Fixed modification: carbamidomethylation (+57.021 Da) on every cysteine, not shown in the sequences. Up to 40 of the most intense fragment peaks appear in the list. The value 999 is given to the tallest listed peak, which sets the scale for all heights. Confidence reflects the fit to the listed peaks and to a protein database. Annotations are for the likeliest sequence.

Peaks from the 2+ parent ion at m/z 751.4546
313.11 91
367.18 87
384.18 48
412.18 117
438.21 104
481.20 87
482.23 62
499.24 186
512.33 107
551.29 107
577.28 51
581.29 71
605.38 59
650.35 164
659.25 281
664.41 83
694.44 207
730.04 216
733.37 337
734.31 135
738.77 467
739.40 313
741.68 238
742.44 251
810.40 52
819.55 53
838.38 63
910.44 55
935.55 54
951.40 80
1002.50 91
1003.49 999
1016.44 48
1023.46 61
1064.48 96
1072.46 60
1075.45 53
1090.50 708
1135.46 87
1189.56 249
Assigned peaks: y3 +SVR[Label:13C(6)] at 367.18 | y4 +A at 438.21 | y5 +L at 551.29 | y6 +L at 664.41 | y9 +PEL at 1003.49 | y10 +S at 1090.50 | y11 +V at 1189.56 | y12++ +Q at 659.25 | b3 +LAQ at 313.11 | b4 +V at 412.18 | b5 +S at 499.24 | b8 +PEL at 838.38 | b9 +L at 951.40 | b10 +L at 1064.48 | b11 +A at 1135.46 | y10-H2O at 1072.46 | y12-H2O++ at 650.35 | b5-H2O at 481.20 | a4 at 384.18 | a8 at 810.40 | precursor-H2O++ at 742.44
Leading candidate: LAQVSPELLLASVR[Label:13C(6)]
How sure: high, 99%
Chemical formula: C61[13C]6H118N18O20
Monoisotopic mass: 1500.8971 Da
Backbone bonds with an ion: 8 of 13
Protein match: Exportin-T (XPOT, O43592)
Organism: Homo sapiens
Precursor neutral mass: 1500.895 Da
Residues the ladder does not order: L1-A2, P6-L8, S12-R14

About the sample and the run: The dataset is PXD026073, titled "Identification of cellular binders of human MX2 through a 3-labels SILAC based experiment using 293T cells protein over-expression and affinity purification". Sample origin: Homo sapiens. Digestion of the proteins employed trypsin. The peptides were measured on LTQ Orbitrap Velos. Low-resolution MS/MS; allow 0.5 m/z on fragment masses.